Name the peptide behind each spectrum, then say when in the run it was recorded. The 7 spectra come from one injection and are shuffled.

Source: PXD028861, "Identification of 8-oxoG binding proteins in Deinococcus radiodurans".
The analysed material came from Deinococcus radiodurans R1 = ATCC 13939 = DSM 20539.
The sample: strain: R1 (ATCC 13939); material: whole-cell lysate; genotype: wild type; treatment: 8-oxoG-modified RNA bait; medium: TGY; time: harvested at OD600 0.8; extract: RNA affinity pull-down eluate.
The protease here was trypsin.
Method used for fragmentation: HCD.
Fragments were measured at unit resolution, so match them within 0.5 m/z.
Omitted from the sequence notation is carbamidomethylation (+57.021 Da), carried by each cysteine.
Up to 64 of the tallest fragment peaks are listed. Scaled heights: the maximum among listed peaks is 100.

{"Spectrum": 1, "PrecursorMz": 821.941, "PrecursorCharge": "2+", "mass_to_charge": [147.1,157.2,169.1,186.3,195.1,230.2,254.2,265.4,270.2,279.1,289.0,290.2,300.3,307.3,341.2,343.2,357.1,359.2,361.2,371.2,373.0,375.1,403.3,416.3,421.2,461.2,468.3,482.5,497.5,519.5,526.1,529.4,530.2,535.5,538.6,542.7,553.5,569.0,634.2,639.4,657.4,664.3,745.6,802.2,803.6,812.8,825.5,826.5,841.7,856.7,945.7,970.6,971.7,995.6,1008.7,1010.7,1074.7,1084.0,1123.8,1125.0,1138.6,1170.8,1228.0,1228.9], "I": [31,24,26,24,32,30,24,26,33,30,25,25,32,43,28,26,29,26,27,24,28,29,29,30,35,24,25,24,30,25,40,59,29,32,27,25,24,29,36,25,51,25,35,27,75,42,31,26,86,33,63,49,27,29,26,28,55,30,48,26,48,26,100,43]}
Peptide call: ADTQGSLEAIQGILAR
How sure: near certain, 99%
Annotated peaks:
- 359.2: y3 +LAR
- 529.4: y5 +GI
- 657.4: y6 +Q
- 841.7: y8 +AI
- 421.2: y8 2+
- 970.6: y9 +E
- 1084.0: y10 +L
- 542.7: y10 2+
- 1170.8: y11 +S
- 1228.0: y12 +G
- 416.3: b4
- 802.2: b8
- 157.2: y1-H2O
- 341.2: y3-H2O
- 639.4: y6-H2O
- 169.1: b2-H2O
- 270.2: b3-H2O
- 812.8: p-H2O 2+
- 971.7: y9 iso1
- 1228.9: y12 iso1
Eluted at 94.0 min

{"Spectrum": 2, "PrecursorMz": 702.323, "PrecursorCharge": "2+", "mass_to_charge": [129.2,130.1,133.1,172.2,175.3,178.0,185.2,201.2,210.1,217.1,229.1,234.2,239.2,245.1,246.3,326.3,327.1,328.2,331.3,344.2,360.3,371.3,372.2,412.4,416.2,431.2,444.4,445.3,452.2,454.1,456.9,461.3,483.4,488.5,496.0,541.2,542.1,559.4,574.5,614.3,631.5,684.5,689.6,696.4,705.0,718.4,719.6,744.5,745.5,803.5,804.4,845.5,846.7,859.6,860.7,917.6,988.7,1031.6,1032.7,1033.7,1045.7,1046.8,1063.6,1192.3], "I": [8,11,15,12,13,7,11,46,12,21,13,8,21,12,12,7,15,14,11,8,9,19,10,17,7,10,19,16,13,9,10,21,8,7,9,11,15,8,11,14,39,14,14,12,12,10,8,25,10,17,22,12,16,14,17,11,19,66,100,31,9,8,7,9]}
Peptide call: DENGEDLGLTNAR
How sure: near certain, 99%
Annotated peaks:
- 175.3: y1 +R
- 246.3: y2 +A
- 360.3: y3 +N
- 461.3: y4 +T
- 574.5: y5 +L
- 631.5: y6 +G
- 744.5: y7 +L
- 859.6: y8 +D
- 988.7: y9 +E
- 1045.7: y10 +G
- 245.1: b2 +DE
- 416.2: b4 +NG
- 331.3: a3
- 745.5: y7 iso1
Eluted at 50.1 min

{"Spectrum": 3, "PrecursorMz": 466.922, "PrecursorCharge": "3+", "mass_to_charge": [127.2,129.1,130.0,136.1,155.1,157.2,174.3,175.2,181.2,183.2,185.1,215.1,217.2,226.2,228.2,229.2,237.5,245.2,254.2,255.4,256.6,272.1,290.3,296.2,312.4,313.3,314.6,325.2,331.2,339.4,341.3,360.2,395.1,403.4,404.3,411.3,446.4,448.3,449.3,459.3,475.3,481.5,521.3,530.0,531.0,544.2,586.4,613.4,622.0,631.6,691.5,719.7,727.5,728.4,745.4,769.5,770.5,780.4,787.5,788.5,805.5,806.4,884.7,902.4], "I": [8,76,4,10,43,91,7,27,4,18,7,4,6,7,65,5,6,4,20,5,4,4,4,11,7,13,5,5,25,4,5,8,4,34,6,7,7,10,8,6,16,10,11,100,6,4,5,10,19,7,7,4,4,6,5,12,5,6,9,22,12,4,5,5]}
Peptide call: GVALPGVPFDDRR
How sure: near certain, 99%
Annotated peaks:
- 175.2: y1 +R
- 331.2: y2 +R
- 446.4: y3 +D
- 805.5: y6 +PFD
- 403.4: y6 2+
- 481.5: y8 2+ +GV
- 530.0: y9 2+ +P
- 586.4: y10 2+ +L
- 622.0: y11 2+ +A
- 448.3: y12 3+ +V
- 157.2: b2 +GV
- 228.2: b3 +A
- 341.3: b4 +L
- 691.5: b8
- 787.5: y6-H2O
- 788.5: y6-NH3
- 129.1: a2
- 313.3: y2-H2O or a4
- 806.4: y6 iso1
Eluted at 66.3 min

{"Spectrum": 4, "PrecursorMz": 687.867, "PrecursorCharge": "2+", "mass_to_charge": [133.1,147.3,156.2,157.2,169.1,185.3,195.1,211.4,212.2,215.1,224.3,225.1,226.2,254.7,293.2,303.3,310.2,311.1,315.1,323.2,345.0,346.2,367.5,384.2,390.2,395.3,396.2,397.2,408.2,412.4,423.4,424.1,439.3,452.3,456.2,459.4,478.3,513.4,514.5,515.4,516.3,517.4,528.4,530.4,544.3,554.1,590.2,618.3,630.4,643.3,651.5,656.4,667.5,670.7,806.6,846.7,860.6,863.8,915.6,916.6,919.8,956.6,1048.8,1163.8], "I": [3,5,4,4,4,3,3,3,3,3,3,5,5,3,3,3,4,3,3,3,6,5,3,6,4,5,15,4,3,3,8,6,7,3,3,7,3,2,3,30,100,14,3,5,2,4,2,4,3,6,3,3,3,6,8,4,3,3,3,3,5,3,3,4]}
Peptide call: NPDELYLALAAGK
How sure: near certain, 99%
Annotated peaks:
- 147.3: y1 +K
- 459.4: y5
- 530.4: y6 +A
- 806.6: y8 +YL
- 919.8: y9 +L
- 1048.8: y10 +E
- 1163.8: y11 +D
- 212.2: b2 +NP
- 456.2: b4 +DE
- 513.4: y6-NH3
- 195.1: b2-NH3
- 310.2: b3-NH3
- 439.3: b4-NH3
Eluted at 87.1 min

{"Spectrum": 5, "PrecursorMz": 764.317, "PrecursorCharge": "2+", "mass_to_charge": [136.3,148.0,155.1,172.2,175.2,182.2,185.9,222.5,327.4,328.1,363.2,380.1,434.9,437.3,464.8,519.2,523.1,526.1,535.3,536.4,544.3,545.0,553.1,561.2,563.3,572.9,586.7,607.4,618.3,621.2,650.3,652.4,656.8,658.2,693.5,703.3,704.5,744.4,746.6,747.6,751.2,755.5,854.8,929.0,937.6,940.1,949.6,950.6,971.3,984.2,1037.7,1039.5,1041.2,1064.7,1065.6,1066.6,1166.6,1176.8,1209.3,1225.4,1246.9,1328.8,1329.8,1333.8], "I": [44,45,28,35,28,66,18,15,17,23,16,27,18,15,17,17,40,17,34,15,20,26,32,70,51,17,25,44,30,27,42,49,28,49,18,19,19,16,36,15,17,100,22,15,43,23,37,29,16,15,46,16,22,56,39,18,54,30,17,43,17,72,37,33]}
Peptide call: QAYTDANNDGTSDR
How sure: near certain, 98%
Annotated peaks:
- 175.2: y1 +R
- 535.3: y5
- 949.6: y9
- 1064.7: y10 +D
- 1328.8: y12 +YT
- 363.2: b3 +QAY
- 182.2: b2-H2O
- 172.2: a2
- 650.3: y6 or b6
- 755.5: p-H2O 2+
- 136.3: imm. Y
- 536.4: y5 iso1
- 1065.6: y10 iso1
- 1329.8: y12 iso1
Eluted at 22.1 min

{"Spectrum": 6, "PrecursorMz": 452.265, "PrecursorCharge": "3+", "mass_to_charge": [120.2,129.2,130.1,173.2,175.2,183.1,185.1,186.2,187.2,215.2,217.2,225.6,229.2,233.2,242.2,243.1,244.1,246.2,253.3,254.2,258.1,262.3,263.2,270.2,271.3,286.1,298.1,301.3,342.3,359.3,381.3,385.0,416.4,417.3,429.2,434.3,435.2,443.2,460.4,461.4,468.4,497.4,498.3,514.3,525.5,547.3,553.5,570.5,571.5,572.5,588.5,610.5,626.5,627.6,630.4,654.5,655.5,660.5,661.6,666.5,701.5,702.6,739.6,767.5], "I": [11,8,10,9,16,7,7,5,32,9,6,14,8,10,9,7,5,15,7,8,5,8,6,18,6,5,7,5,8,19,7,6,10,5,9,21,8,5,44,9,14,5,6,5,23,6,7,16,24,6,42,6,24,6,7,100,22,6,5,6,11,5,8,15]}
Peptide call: RLPTGELQTLAR
How sure: near certain, 99%
Annotated peaks:
- 175.2: y1 +R
- 246.2: y2 +A
- 359.3: y3 +L
- 460.4: y4 +T
- 588.5: y5 +Q
- 701.5: y6 +L
- 270.2: b2 +RL
- 468.4: b4 +PT
- 525.5: b5 +G
- 654.5: b6 +E
- 767.5: b7 +L
- 229.2: y2-NH3
- 253.3: b2-NH3
- 129.2: a1
- 242.2: a2
- 497.4: a5
- 461.4: y4 iso1
- 655.5: b6 iso1
- 702.6: y6 iso1
Eluted at 55.1 min

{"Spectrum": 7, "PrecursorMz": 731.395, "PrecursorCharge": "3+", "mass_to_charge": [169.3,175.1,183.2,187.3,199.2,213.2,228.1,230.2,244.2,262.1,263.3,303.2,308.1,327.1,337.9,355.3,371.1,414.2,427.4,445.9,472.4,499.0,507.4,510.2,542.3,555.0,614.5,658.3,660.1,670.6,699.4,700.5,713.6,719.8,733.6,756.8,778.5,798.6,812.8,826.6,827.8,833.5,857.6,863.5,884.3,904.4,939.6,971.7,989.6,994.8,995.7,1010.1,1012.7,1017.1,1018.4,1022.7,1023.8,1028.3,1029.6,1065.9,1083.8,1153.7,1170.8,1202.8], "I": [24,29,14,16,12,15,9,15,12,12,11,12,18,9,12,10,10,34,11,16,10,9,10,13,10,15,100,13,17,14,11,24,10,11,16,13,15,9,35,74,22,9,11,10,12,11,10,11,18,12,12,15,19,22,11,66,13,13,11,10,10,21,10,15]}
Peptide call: HPYTEALLSASPVPDPTIKR
How sure: near certain, 99%
Annotated peaks:
- 175.1: y1 +R
- 303.2: y2 +K
- 614.5: y5 +PTI
- 826.6: y7 +PD
- 414.2: y7 2+
- 1022.7: y9 +PV
- 1028.3: y19 2+
- 699.4: b6
- 1012.7: b9 +LLS
- 1083.8: b10 +A
- 542.3: b10 2+
- 1170.8: b11 +S
- 827.8: y7 iso1
- 1023.8: y9 iso1
Eluted at 68.8 min